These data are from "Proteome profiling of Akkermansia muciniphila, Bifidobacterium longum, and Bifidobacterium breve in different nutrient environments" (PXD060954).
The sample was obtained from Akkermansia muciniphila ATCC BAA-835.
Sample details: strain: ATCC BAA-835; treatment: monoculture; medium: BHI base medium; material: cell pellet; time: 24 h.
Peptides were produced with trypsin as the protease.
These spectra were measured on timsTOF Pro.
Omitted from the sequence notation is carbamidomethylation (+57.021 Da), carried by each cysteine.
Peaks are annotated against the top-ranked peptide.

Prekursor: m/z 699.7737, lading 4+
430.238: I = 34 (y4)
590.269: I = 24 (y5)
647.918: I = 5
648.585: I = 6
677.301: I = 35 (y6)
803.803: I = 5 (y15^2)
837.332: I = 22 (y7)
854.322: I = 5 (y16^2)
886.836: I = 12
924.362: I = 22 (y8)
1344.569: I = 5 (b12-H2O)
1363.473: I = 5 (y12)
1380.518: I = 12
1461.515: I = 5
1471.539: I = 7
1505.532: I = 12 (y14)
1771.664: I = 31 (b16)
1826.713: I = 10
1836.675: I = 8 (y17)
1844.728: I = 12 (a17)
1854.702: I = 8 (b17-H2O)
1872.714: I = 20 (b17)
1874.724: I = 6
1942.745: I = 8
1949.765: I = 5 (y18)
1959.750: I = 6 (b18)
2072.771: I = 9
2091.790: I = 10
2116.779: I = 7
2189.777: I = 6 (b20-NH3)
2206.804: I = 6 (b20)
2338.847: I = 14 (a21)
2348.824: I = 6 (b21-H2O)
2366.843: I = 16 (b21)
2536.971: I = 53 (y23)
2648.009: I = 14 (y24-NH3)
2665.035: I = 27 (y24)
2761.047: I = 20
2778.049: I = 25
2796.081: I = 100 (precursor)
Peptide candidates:
  MQDNQTELETTAAANDTSCSCPSAR with a calcium ion in place of two protons (+37.947 Da); the site is not settled (90%)
Neutral mass: 2795.066 Da